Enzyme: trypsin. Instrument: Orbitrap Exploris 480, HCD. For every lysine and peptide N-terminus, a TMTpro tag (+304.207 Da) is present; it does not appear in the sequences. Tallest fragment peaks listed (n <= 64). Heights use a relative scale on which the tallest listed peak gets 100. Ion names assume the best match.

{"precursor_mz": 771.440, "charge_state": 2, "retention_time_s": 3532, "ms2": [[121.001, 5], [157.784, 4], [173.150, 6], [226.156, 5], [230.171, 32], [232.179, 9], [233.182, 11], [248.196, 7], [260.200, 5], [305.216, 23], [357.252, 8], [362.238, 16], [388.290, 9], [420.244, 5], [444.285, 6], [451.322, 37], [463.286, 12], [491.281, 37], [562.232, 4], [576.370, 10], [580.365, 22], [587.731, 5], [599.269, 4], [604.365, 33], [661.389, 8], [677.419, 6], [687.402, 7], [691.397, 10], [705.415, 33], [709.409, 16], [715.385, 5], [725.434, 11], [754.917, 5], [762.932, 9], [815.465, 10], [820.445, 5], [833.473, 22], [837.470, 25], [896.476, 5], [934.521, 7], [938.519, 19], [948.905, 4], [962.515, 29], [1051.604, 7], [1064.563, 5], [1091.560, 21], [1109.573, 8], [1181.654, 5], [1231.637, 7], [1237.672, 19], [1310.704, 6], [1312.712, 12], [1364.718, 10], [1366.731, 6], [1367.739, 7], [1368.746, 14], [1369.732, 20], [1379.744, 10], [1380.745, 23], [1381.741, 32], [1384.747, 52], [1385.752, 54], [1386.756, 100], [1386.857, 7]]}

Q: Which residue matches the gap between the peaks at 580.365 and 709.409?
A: The spacing of 129.044 matches glutamate (E), whose residue mass is 129.043.

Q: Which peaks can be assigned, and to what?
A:
m/z 451.322: y(1)+ +K
m/z 580.365: y(2)+ +E
m/z 709.409: y(3)+ +E
m/z 837.470: y(4)+ +Q
m/z 938.519: y(5)+ +T
m/z 1051.604: y(6)+ +L
m/z 362.238: b(1)+ +G
m/z 491.281: b(2)+ +E
m/z 604.365: b(3)+ +L
m/z 705.415: b(4)+ +T
m/z 833.473: b(5)+ +Q
m/z 962.515: b(6)+ +E
m/z 1091.560: b(7)+ +E
m/z 691.397: y(3)-H2O+
m/z 820.445: y(4)-NH3+
m/z 687.402: b(4)-H2O+
m/z 815.465: b(5)-H2O+
m/z 463.286: a(2)+
m/z 576.370: a(3)+
m/z 677.419: a(4)+
m/z 934.521: a(6)+
m/z 762.932: parent-NH3++
m/z 305.216: intact tag

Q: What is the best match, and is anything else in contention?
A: GELTQEEK
Confidence: very high, 99%